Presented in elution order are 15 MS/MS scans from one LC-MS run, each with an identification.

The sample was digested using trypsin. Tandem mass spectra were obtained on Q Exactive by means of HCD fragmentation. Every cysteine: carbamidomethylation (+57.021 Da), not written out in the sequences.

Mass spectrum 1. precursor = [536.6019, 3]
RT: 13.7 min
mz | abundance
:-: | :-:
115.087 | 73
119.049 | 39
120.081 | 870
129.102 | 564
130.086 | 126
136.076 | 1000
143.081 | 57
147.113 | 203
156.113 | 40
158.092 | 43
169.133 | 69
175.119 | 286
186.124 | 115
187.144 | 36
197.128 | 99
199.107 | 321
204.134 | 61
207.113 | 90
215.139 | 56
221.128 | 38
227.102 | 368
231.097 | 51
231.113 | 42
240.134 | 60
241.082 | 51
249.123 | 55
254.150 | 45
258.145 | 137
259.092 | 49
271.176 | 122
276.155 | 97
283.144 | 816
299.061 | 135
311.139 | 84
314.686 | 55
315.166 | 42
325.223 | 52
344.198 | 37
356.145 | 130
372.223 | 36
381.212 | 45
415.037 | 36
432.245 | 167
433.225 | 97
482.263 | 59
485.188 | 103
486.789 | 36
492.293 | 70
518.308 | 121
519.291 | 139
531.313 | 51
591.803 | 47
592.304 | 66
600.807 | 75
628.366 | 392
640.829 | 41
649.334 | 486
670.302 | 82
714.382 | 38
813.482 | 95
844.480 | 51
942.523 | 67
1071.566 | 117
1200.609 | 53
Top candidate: FYPEEEGKPVGVEK
Probability: 0.99
Share of listed intensity explained: 80%
Residues the ladder does not order: F1-Y2, G7-K8, G11-V12
Labelled peaks: F immonium 120.081; y1-H2O 129.102; y1-NH3 130.086; Y immonium 136.076; y1 147.113; internal PV-CO 169.133; internal GK 186.124; internal PV 197.128; internal PE-CO 199.107; internal PE 227.102; internal EE-CO 231.097; internal EE-H2O 241.082; internal PVG 254.150; y2-H2O 258.145; internal EE 259.092; y2 276.155; a2 283.144; b2 311.139; y6 2+ 314.686; internal EGK 315.166; internal KPV 325.223; internal PEE 356.145; y4 432.245; y12 3+ 433.225; internal PVGVE 482.263; internal PEEE 485.188; y5 531.313; y11-H2O 2+ 591.803; y11-H2O 2+ M+1 592.304; y11 2+ 600.807; y6 628.366; y12 2+ 649.334; internal PEEEGK 670.302; y8 813.482; y9 942.523; y10 1071.566; y11 1200.609

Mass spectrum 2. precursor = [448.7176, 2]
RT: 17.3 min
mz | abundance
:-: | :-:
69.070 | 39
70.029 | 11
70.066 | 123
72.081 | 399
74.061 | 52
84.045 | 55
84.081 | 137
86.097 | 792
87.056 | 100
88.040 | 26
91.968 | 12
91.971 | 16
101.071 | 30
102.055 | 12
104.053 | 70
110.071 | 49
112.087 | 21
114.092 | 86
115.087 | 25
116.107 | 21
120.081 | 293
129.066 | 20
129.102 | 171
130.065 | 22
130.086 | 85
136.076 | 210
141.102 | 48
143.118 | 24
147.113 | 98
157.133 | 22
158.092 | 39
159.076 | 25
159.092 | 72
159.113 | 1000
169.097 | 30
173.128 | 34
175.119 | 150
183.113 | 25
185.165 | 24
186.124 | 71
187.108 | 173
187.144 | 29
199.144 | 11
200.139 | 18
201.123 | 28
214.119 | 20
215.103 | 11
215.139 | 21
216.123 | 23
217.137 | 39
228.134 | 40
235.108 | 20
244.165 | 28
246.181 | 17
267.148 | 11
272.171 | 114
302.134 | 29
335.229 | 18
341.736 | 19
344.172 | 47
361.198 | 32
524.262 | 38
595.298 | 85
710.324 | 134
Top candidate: SVDAYWR
Probability: 0.95
Share of listed intensity explained: 45%
Residues the ladder does not order: S1-V2
Labelled peaks: V immonium 72.081; D immonium 88.040; R-NH3 immonium 112.087; Y immonium 136.076; y1-NH3 158.092; W immonium 159.092; a2 159.113; b2-H2O 169.097; y1 175.119; b2 187.108; internal VD 215.103; internal AY 235.108; b3 302.134; y2-NH3 344.172; y2 361.198; y3 524.262; y4 595.298; y5 710.324

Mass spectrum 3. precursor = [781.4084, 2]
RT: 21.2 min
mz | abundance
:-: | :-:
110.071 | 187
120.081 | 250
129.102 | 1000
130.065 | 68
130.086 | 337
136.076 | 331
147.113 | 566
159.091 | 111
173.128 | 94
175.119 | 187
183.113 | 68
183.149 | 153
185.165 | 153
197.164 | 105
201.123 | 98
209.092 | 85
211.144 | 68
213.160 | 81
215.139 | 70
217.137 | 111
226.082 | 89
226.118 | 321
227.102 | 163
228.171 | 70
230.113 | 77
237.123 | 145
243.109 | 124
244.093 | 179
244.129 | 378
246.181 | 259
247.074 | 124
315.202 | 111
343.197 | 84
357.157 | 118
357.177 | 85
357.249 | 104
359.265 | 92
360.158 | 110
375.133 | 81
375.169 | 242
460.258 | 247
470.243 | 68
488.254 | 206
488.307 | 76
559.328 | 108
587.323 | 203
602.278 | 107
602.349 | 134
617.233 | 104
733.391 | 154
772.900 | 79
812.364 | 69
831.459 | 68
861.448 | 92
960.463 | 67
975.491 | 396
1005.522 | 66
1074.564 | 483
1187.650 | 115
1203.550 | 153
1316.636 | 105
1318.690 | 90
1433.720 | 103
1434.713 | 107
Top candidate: KDMIVNQMNELVK
Probability: 0.99
Share of listed intensity explained: 73%
Residues the ladder does not order: none
Labelled peaks: y1-H2O 129.102; y1-NH3 130.086; y1 147.113; internal IV-CO 185.165; internal IV 213.160; internal NE-H2O 226.082; b2-H2O 226.118; b2-NH3 227.102; y2-H2O 228.171; internal NQ 243.109; internal NE 244.093; b2 244.129; y2 246.181; internal DM 247.074; b3-H2O 357.157; internal NEL 357.177; y3 359.265; internal DMI 360.158; internal MNE 375.133; b3 375.169; a4 460.258; b4-H2O 470.243; b4 488.254; y4 488.307; a5 559.328; b5 587.323; b10 2+ 602.278; y5 602.349; y6 733.391; p-NH3 2+ 772.900; y7 861.448; b8 960.463; y8 975.491; y9 1074.564; y10 1187.650; b10 1203.550; b11 1316.636; y11 1318.690; y12 1433.720; y12 M+1 1434.713

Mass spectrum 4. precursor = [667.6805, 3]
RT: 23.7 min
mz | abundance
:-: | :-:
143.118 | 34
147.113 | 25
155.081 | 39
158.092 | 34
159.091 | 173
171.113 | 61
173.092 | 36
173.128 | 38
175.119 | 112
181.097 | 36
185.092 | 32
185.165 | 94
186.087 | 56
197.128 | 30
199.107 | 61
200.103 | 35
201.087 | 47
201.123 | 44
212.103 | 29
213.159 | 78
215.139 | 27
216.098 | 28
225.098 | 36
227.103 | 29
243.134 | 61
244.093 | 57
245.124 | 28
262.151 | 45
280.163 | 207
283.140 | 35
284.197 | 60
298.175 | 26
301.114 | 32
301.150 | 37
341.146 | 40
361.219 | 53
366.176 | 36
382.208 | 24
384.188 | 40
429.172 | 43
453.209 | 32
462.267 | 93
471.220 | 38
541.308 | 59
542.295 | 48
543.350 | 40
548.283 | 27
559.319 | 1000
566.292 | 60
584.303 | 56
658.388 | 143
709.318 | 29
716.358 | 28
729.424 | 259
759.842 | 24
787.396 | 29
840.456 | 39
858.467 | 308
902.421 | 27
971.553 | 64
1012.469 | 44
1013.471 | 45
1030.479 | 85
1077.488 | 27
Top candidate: AGATTSINADQIEAVPTVSR
Probability: 0.99
Share of listed intensity explained: 81%
Residues the ladder does not order: A1-A3, T5-N8
Labelled peaks: internal AV-CO 143.118; internal AT-H2O 155.081; y1-NH3 158.092; internal AV 171.113; internal AT 173.092; internal SI-CO 173.128; y1 175.119; internal PT-H2O 181.097; internal NA 186.087; internal VP 197.128; internal PT 199.107; b3 200.103; internal EA 201.087; internal SI 201.123; internal IE-CO 215.139; internal DQ-CO 216.098; internal IE 243.134; internal DQ 244.093; y2-NH3 245.124; y2 262.151; y5 2+ 280.163; b4-H2O 283.140; internal VPT 298.175; internal NAD 301.114; b4 301.150; y3 361.219; b5-H2O 384.188; internal NADQ 429.172; y4 462.267; b6-H2O 471.220; y5-H2O 541.308; y5-NH3 542.295; y5 559.319; b7-H2O 584.303; y6 658.388; b8 716.358; y7 729.424; b9 787.396; y8-H2O 840.456; y8 858.467; b10 902.421; y9 971.553; b11-H2O 1012.469; b11-H2O M+1 1013.471; b11 1030.479

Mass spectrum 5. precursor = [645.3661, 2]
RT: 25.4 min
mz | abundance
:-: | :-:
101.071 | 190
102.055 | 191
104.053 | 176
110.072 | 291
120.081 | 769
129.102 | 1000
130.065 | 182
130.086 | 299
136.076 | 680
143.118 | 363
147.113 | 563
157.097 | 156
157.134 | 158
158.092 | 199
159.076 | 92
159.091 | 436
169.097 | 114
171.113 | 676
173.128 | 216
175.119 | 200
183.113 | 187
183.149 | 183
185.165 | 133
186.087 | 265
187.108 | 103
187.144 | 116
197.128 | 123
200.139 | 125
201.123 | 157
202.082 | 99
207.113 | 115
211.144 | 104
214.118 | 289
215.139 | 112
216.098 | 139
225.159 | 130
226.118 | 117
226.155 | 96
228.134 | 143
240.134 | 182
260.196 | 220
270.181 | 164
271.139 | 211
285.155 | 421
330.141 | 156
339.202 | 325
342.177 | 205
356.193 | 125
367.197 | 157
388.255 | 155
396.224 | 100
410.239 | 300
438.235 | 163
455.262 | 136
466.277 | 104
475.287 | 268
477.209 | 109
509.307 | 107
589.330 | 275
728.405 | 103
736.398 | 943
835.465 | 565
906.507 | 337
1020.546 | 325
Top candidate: LGVNAVFNSGAIK
Probability: 0.99
Share of listed intensity explained: 60%
Residues the ladder does not order: L1-G2, G10-A11
Labelled peaks: F immonium 120.081; y1-H2O 129.102; y1-NH3 130.086; a2 143.118; y1 147.113; internal GV 157.097; internal NA-CO 158.092; b2 171.113; internal NA 186.087; internal NS 202.082; internal VN 214.118; internal SGA 216.098; y2 260.196; b3 270.181; internal GVN 271.139; internal VNA 285.155; internal NSGA 330.141; internal GVNA 342.177; b4-NH3 367.197; y4 388.255; b5-NH3 438.235; b5 455.262; y5 475.287; y6 589.330; y7 736.398; y8 835.465; y9 906.507; y10 1020.546

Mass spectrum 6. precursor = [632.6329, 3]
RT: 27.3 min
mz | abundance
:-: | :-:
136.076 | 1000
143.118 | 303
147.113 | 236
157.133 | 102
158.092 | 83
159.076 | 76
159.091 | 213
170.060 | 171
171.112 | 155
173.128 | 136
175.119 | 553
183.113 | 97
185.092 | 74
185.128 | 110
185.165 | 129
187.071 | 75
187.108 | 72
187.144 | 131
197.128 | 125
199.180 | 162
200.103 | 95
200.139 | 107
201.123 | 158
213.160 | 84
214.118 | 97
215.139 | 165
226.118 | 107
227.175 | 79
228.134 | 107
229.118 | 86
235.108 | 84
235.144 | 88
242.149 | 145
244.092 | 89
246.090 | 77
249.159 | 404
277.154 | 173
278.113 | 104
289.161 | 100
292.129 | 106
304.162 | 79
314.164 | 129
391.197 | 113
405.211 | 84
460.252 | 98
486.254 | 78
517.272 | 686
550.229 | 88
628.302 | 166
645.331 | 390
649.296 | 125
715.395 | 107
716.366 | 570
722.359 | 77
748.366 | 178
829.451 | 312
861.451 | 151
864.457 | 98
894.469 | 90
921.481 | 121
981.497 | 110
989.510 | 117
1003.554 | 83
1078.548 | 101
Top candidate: LYNMDDESVLAQGGVER
Probability: 0.99
Share of listed intensity explained: 55%
Residues the ladder does not order: L1-Y2, M4-V9, G14-V15
Labelled peaks: Y immonium 136.076; internal LA-CO 157.133; y1-NH3 158.092; y1 175.119; internal LA 185.128; internal VL-CO 185.165; internal SV 187.108; internal AQ 200.103; internal VE-CO 201.123; internal VL 213.160; internal GGV 214.118; internal VE 229.118; internal NM 246.090; a2 249.159; b2 277.154; internal YN 278.113; y2 304.162; y6-H2O 2+ 314.164; b3 391.197; y4 460.252; y5 517.272; y6-NH3 628.302; y6 645.331; y7 716.366; y8 829.451

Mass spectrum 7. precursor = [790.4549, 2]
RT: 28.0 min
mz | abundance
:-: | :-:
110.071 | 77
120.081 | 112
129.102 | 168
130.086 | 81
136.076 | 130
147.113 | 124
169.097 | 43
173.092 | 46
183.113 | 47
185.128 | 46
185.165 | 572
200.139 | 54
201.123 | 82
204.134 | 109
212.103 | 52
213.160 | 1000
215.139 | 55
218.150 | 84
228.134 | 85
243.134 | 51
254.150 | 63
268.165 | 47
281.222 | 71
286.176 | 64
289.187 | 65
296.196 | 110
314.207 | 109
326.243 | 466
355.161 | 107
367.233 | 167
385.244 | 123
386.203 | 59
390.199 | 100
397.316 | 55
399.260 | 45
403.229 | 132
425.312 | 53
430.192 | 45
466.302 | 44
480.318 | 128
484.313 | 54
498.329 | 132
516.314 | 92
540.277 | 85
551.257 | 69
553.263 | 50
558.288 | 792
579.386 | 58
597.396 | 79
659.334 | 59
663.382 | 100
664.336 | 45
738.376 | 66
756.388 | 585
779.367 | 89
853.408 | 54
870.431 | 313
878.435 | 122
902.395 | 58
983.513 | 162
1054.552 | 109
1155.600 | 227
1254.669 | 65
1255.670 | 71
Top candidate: LVLVTAINPTPAGEGK
Probability: 0.99
Share of listed intensity explained: 76%
Residues the ladder does not order: L1-V2, P11-A12, G13-E14
Labelled peaks: y1-H2O 129.102; y1-NH3 130.086; y1 147.113; internal PA 169.097; internal TA 173.092; internal VT-H2O 183.113; internal AI 185.128; a2 185.165; internal IN-CO 200.139; internal VT 201.123; y2 204.134; internal NP 212.103; b2 213.160; internal IN 228.134; internal TAI-H2O 268.165; internal TAI 286.176; internal LVT-H2O 296.196; internal LVT 314.207; b3 326.243; internal PAGE 355.161; internal LVTA 385.244; y4 390.199; a4 397.316; b4 425.312; y6-H2O 540.277; internal PTPAGE 553.263; y6 558.288; b6-H2O 579.386; b6 597.396; y7 659.334; y8-H2O 738.376; y8 756.388; y9-NH3 853.408; y9 870.431; y10 983.513; y11 1054.552; y12 1155.600; y13 1254.669; y13 M+1 1255.670

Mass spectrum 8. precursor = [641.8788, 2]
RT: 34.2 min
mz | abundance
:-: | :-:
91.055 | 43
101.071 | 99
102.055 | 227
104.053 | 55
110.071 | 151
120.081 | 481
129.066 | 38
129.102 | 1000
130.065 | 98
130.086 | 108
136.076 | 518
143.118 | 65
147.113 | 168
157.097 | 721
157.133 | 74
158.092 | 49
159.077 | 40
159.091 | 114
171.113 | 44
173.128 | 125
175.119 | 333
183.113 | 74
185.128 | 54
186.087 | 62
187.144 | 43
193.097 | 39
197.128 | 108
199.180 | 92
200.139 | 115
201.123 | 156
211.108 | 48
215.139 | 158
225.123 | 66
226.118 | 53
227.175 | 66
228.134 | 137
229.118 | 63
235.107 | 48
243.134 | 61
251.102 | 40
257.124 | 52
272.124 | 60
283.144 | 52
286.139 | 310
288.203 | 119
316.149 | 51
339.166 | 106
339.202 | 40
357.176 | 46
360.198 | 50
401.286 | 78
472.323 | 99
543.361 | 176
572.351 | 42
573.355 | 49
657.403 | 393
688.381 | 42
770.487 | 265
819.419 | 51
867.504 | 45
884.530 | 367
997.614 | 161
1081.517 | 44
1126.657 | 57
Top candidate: GVELNLNAAILR
Probability: 0.99
Share of listed intensity explained: 66%
Residues the ladder does not order: G1-V2
Labelled peaks: E immonium 102.055; a2 129.102; b2 157.097; internal AI-CO 157.133; y1-NH3 158.092; y1 175.119; internal AI 185.128; internal NA 186.087; internal IL-CO 199.180; internal LN-CO 200.139; internal VE-CO 201.123; internal VE-H2O 211.108; internal EL-CO 215.139; internal EL-H2O 225.123; internal IL 227.175; internal LN 228.134; internal VE 229.118; internal EL 243.134; internal NAA 257.124; b3 286.139; y2 288.203; internal ELN-H2O 339.166; internal ELN 357.176; y3 401.286; y4 472.323; y5 543.361; y6 657.403; y7 770.487; y8-NH3 867.504; y8 884.530; y9 997.614; y10 1126.657

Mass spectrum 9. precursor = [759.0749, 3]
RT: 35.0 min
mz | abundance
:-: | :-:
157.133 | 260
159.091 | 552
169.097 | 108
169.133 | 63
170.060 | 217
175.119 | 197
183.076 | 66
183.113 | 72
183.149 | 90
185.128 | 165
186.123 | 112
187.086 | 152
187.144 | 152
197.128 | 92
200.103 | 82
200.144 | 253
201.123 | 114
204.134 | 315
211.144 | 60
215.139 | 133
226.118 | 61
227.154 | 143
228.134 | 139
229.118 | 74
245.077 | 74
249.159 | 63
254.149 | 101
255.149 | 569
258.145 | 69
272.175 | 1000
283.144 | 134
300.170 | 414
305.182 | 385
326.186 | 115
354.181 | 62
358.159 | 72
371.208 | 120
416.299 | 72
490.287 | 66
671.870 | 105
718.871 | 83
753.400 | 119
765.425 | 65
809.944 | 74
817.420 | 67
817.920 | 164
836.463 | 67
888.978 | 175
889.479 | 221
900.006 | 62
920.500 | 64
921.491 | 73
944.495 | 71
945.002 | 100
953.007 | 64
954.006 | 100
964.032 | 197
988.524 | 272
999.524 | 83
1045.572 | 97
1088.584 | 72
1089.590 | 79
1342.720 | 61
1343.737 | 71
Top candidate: WLAQGTIYPDRIESLNITGK
Probability: 0.90
Share of listed intensity explained: 56%
Residues the ladder does not order: W1-L2, G5-T6, P9-I17, G19-K20
Labelled peaks: internal LA-CO 157.133; W immonium 159.091; internal LA 185.128; y2-H2O 186.123; internal TI-CO 187.144; internal TI-H2O 197.128; internal AQ 200.103; y4-NH3 2+ 201.123; y2 204.134; internal TI 215.139; internal LN 228.134; y5-NH3 2+ 258.145; a2 272.175; b2 300.170; y3 305.182; b3 371.208; y12 2+ 671.870; y13 2+ 753.400; y14 2+ 809.944; y16 2+ 888.978; y16 2+ M+1 889.479; y17-NH3 2+ 944.495; y17-NH3 2+ M+1 945.002; y17 2+ 953.007; y18 2+ 988.524; y12 1342.720

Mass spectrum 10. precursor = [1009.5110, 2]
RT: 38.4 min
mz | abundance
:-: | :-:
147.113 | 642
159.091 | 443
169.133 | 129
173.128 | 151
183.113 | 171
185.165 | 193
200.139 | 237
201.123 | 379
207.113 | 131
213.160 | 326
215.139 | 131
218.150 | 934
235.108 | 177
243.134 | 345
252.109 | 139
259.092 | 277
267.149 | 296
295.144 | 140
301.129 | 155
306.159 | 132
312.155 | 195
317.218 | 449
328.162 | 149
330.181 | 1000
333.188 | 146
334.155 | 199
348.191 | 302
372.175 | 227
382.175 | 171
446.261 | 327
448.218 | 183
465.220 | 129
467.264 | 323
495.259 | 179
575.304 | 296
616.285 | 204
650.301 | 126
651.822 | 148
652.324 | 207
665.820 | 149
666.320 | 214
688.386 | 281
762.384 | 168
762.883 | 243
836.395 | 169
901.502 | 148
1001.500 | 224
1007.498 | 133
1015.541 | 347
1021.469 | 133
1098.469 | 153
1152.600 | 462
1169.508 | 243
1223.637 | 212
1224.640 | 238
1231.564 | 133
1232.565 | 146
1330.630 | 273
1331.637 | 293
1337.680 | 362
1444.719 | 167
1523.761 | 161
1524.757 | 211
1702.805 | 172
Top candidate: LSFFWNAHNNVLEEVAK
Probability: 0.99
Share of listed intensity explained: 84%
Residues the ladder does not order: L1-S2
Labelled peaks: y1 147.113; W immonium 159.091; a2 173.128; b2-H2O 183.113; internal VL-CO 185.165; y2-H2O 200.139; b2 201.123; internal SF-CO 207.113; internal VL 213.160; internal LE-CO 215.139; y2 218.150; internal SF 235.108; internal LE 243.134; internal HN 252.109; internal EE 259.092; internal FF-CO 267.149; internal FF 295.144; internal WN 301.129; internal FW-CO 306.159; y3 317.218; internal NNV 328.162; b3-H2O 330.181; internal FW 334.155; b3 348.191; internal LEE 372.175; internal SFF 382.175; y4 446.261; internal HNNV 465.220; a4 467.264; b4 495.259; y5 575.304; b10 2+ 616.285; b11 2+ 665.820; b11 2+ M+1 666.320; y6 688.386; y13 2+ 762.384; y13 2+ M+1 762.883; y8 901.502; y9 1015.541; y10 1152.600; y11 1223.637; y11 M+1 1224.640; b10 1231.564; b10 M+1 1232.565; b11 1330.630; b11 M+1 1331.637; y12 1337.680; y13 1523.761; y13 M+1 1524.757

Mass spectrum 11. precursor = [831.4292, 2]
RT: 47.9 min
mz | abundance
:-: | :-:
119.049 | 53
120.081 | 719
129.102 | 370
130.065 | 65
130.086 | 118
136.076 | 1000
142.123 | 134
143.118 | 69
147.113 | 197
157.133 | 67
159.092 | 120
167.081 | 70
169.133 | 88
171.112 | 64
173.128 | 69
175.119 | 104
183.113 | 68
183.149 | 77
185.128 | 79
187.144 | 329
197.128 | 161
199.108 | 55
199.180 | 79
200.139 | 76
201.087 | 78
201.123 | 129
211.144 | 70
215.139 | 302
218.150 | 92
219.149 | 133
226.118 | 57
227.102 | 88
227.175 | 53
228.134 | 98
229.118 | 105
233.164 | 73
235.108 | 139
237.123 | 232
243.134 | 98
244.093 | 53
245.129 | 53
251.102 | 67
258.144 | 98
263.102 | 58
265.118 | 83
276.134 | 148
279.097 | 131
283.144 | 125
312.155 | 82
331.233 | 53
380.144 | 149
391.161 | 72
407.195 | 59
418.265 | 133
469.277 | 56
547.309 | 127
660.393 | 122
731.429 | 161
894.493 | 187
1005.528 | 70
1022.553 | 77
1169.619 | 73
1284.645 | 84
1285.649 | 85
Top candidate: ITYDFQYAIESLAK
Probability: 0.99
Share of listed intensity explained: 71%
Residues the ladder does not order: I1-T2
Labelled peaks: F immonium 120.081; y1-H2O 129.102; y1-NH3 130.086; Y immonium 136.076; y1 147.113; internal AI-CO 157.133; internal AI 185.128; a2 187.144; b2-H2O 197.128; y2-H2O 200.139; y2-NH3 201.123; b2 215.139; y2 218.150; internal YA 235.108; internal TY-CO 237.123; internal IE 243.134; internal YD-CO 251.102; internal DF 263.102; internal TY 265.118; internal FQ 276.134; internal YD 279.097; y3 331.233; internal TYD 380.144; internal DFQ 391.161; y4 418.265; y5 547.309; y6 660.393; y7 731.429; y8 894.493; y9-NH3 1005.528; y9 1022.553; y10 1169.619; y11 1284.645; y11 M+1 1285.649

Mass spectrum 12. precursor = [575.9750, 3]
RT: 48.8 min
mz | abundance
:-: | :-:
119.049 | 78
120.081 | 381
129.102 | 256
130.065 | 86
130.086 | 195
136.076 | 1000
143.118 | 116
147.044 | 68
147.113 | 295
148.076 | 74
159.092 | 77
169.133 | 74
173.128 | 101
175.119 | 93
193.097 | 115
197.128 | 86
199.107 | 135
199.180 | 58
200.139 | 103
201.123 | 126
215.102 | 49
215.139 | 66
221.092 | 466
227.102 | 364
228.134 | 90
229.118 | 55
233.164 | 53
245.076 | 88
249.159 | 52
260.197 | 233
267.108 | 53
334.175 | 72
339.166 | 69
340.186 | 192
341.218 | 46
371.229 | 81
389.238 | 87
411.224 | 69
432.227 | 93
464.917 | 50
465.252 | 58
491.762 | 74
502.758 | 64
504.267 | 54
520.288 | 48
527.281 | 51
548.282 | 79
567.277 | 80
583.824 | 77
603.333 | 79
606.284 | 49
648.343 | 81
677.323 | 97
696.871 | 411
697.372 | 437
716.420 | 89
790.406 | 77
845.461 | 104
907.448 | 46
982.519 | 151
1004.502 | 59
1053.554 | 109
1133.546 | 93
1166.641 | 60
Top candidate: YGLPELAHEIVDELK
Probability: 0.99
Share of listed intensity explained: 71%
Residues the ladder does not order: Y1-G2
Labelled peaks: y1-H2O 129.102; y1-NH3 130.086; Y immonium 136.076; y1 147.113; a2 193.097; internal PE-CO 199.107; internal VD 215.102; b2 221.092; internal PE 227.102; internal DE 245.076; y2 260.197; internal HE 267.108; b3 334.175; internal LPE 340.186; y3-H2O 371.229; y3 389.238; internal PELA 411.224; b8-H2O 2+ 432.227; y12 3+ 464.917; y12 3+ M+1 465.252; y8 2+ 491.762; y4 504.267; y9 2+ 527.281; internal PELAH 548.282; y10 2+ 583.824; y5 603.333; y11 2+ 648.343; internal PELAHE 677.323; y12 2+ 696.871; y12 2+ M+1 697.372; y6 716.420; b14 2+ 790.406; y7 845.461; y8 982.519; y9 1053.554; y10 1166.641

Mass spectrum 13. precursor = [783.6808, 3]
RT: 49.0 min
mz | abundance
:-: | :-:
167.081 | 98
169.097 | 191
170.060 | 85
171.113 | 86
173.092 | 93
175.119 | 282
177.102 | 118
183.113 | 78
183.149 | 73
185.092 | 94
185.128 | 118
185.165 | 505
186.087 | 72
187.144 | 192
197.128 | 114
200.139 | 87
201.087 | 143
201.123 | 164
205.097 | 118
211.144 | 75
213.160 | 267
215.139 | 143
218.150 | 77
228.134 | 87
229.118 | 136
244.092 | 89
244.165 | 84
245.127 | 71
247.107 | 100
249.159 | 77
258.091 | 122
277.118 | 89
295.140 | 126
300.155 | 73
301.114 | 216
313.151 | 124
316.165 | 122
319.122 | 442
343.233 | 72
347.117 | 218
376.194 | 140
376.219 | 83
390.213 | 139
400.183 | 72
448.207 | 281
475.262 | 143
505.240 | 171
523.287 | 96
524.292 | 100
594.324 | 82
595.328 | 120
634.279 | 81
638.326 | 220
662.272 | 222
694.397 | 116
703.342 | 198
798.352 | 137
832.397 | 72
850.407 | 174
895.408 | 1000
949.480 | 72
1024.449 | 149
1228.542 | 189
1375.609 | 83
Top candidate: CWPAFPSQFGFEPCYVNSR
Probability: 0.99
Share of listed intensity explained: 42%
Residues the ladder does not order: C1-W2, P3-F5, P6-Q8, G10-F11, N17-S18
Labelled peaks: y1 175.119; y2-NH3 245.127; internal PSQ-H2O 295.140; internal PSQ 313.151; internal PAF 316.165; a2 319.122; b2 347.117; y3 376.194; y7 2+ 448.207; y4 475.262; a5 634.279; y5 638.326; b5 662.272; y6 798.352; y7 895.408; y8 1024.449; y10 1228.542; y11 1375.609

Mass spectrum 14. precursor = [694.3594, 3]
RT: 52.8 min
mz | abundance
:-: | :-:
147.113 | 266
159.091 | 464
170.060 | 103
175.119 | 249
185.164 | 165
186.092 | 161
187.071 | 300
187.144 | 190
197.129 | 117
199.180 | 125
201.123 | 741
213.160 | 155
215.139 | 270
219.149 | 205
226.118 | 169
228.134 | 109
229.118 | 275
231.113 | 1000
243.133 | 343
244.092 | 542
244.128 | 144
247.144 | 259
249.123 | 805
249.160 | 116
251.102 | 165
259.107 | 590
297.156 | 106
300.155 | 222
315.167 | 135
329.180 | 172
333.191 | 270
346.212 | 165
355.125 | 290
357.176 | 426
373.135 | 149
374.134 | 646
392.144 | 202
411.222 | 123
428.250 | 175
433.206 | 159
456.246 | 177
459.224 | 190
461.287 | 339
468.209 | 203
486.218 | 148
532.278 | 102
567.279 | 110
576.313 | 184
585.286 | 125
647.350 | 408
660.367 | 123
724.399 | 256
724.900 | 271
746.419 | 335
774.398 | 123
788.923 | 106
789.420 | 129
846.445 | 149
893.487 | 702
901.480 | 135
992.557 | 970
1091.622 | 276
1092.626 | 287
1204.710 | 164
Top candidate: EFDLEGGELVVFVADKWK
Probability: 0.99
Share of listed intensity explained: 71%
Residues the ladder does not order: E1-D3, G6-E8
Labelled peaks: y1 147.113; W immonium 159.091; internal LV-CO 185.164; internal EG 187.071; internal DL-CO 201.123; internal LV 213.160; internal LE-CO 215.139; internal VF-CO 219.149; internal DL 229.118; internal LE 243.133; internal EGG 244.092; internal DK 244.128; internal VF 247.144; a2 249.123; b2-H2O 259.107; internal LEG 300.155; internal ADK 315.167; y2 333.191; internal VVF 346.212; internal LEGG 357.176; internal EGGE 373.135; b3-H2O 374.134; b3 392.144; internal FVAD 433.206; y3 461.287; y4 576.313; y5 647.350; y13 2+ 724.399; y13 2+ M+1 724.900; y6 746.419; y14 2+ 788.923; y14 2+ M+1 789.420; y7 893.487; y8 992.557; y9 1091.622; y9 M+1 1092.626; y10 1204.710

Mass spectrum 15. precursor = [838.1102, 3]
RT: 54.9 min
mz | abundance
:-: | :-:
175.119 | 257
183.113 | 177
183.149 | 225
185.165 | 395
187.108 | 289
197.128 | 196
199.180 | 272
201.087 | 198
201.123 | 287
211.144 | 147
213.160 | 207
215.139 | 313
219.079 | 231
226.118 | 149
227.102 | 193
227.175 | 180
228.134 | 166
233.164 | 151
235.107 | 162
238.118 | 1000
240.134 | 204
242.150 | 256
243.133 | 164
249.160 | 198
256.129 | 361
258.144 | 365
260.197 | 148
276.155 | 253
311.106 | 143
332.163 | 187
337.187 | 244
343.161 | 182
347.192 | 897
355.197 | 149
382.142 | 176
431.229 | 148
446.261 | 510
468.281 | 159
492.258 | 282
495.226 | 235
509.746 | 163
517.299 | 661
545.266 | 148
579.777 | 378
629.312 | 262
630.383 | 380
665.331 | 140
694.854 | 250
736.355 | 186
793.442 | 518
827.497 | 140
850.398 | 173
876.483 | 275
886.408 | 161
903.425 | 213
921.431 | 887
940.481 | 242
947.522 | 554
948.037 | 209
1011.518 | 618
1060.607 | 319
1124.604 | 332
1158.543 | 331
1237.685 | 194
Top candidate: VSTSM[+15.9949]TINAPASVLLAM[+15.9949]YIAVAEK
Probability: 0.99
Share of listed intensity explained: 60%
Residues the ladder does not order: V1-S2, T3-I7, P10-V13, E23-K24
Labelled peaks: b2 187.108; internal PAS-H2O 238.118; internal APA 240.134; internal AVA 242.150; internal PAS 256.129; y2-H2O 258.144; y2 276.155; internal LAM[+15.9949] 332.163; y3 347.192; internal PASV 355.197; internal AM[+15.9949]Y 382.142; y4 446.261; internal PASVL 468.281; internal LAM[+15.9949]Y 495.226; y5 517.299; y6 630.383; b7 736.355; y7 793.442; b8 850.398; y8-CH4SO 876.483; b9-H2O 903.425; b9 921.431; y8 940.481; y9-CH4SO 947.522; y9 1011.518; y10-CH4SO 1060.607; y10 1124.604; b12-H2O 1158.543; y11 1237.685